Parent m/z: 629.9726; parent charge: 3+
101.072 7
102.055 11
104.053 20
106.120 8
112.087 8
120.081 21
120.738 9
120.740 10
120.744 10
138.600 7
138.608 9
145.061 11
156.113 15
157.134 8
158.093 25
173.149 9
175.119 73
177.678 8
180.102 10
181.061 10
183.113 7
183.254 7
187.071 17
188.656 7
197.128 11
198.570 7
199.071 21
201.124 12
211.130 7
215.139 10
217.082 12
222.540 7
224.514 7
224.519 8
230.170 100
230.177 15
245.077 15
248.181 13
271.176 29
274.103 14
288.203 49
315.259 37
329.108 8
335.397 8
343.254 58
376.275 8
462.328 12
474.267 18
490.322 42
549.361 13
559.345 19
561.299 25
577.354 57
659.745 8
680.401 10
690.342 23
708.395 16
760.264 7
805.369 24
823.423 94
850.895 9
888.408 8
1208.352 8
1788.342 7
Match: [TMT6plex]-LFSMDLM[Oxidation]DESGEIR
How sure: secure, 99%
Could also be: -
Modifications: a TMT 6/10/11-plex tag on the N-terminus and oxidation on M7
Chemical formula: C77[13C]4H131N18[15N]O28S2
Error: +0.1 ppm
Matched intensity: 74%
Bonds covered: 11 of 13
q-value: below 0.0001
From protein: Replication protein A 70 kDa DNA-binding subunit (RPA1, Q24492)
Residues: 203-216
Measured neutral mass: 1886.896 Da
Stretches of unproven order: L6-M7, G11-E12
Identified fragments: 102.055 = imm E, 104.053 = imm M, 112.087 = imm R-NH3, 120.081 = imm F, 145.061 = int. SG, 158.093 = y(1)-NH3, 175.119 = y(1), 187.071 = int. GE, 199.071 = int. ES-H2O, 217.082 = int. ES, 230.170 = cleaved tag, 245.077 = int. DE, 271.176 = y(2)-NH3, 274.103 = int. ESG, 288.203 = y(2), 315.259 = a(1), 343.254 = b(1), 462.328 = a(2), 474.267 = y(4), 490.322 = b(2), 549.361 = a(3), 559.345 = b(3)-H2O, 561.299 = y(5), 577.354 = b(3), 680.401 = a(4), 690.342 = y(6), 708.395 = b(4), 805.369 = y(7), 823.423 = b(5), 888.408 = y(8)-CH4SO

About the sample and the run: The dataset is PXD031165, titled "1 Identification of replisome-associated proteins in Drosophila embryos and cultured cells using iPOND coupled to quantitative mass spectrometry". Species sampled: Drosophila melanogaster. The peptides come from proteins digested with trypsin. How were the ions fragmented? By HCD.